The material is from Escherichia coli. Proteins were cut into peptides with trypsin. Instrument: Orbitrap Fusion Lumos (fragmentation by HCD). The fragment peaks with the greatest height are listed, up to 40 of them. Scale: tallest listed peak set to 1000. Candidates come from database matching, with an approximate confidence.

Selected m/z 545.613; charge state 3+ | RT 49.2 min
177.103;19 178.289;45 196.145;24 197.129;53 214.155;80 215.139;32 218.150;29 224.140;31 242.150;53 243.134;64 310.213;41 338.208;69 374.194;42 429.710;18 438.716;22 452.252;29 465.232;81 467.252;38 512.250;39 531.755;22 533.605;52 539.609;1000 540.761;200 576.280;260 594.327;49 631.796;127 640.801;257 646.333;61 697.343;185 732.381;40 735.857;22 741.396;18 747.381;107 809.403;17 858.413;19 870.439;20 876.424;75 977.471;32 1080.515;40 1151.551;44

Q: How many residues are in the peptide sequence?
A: Its length is 15 residues.

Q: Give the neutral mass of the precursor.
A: In daltons, 1633.817, from (m/z − 1.00728) × 3.

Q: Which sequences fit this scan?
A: QLIEAGFETGHAYAK (confidence 99%)

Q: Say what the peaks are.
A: 218.150 = y2 | 452.252 = y4 | 646.333 = y6 | 747.381 = y7 | 374.194 = y7++ | 876.424 = y8 | 438.716 = y8++ | 512.250 = y9++ | 1080.515 = y10 | 540.761 = y10++ | 1151.551 = y11 | 576.280 = y11++ | 640.801 = y12++ | 697.343 = y13++ | 465.232 = y13+++ | 242.150 = b2 | 858.413 = y8-H2O | 429.710 = y8-H2O++ | 531.755 = y10-H2O++ | 631.796 = y12-H2O++ | 224.140 = b2-H2O | 338.208 = b3-NH3 | 467.252 = b4-NH3 | 594.327 = b6-H2O | 741.396 = b7-H2O | 870.439 = b8-H2O | 735.857 = b14-H2O++ | 214.155 = a2 | 539.609 = precursor-H2O+++ | 215.139 = internal IE-CO | 243.134 = internal IE